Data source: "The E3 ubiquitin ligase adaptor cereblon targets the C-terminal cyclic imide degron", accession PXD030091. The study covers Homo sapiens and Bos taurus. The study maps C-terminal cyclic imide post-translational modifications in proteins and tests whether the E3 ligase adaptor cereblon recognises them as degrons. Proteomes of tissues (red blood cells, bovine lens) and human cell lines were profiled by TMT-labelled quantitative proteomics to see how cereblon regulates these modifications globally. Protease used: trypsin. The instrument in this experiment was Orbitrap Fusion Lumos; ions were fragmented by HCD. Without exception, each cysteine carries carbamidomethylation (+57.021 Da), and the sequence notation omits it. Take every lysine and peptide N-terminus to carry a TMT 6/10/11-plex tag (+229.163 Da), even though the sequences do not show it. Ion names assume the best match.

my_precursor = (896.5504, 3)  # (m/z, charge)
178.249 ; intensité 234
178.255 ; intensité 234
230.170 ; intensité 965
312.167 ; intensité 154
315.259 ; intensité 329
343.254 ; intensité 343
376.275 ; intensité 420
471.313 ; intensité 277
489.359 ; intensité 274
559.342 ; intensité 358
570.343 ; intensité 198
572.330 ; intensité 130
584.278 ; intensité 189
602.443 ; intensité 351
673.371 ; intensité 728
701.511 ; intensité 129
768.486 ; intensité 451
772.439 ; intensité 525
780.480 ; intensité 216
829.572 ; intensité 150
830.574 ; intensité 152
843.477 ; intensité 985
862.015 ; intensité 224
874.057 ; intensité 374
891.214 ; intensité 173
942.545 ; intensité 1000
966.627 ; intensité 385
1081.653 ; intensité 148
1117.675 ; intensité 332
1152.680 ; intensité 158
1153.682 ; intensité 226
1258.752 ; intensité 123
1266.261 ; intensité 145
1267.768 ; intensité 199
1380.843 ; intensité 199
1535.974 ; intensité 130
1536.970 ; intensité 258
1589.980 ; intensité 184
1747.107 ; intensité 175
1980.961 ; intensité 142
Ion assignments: 376.275 y1; 489.359 y2; 602.443 y3; 701.511 y4; 829.572 y5; 966.627 y6; 1081.653 y7; 1535.974 y9; 768.486 y9++; 343.254 b1; 471.313 b2; 673.371 b4; 772.439 b5; 843.477 b6; 942.545 b7; 1152.680 b9; 315.259 a1; 570.343 int PKD; 780.480 int PIPKD; 230.170 cleaved tag; 830.574 y5 13C; 1153.682 b9 13C
Candidate peptides:
1. LQSDVAVPIPKDHQVLIK (near certain, 99%)
Molecular formula: C115[13C]12H214N27[15N]3O32
Error: -2.2 ppm
Matched intensity: 69%
Bonds covered: 14 of 17
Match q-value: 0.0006
Species: Bos taurus
Observed mass: 2686.629 Da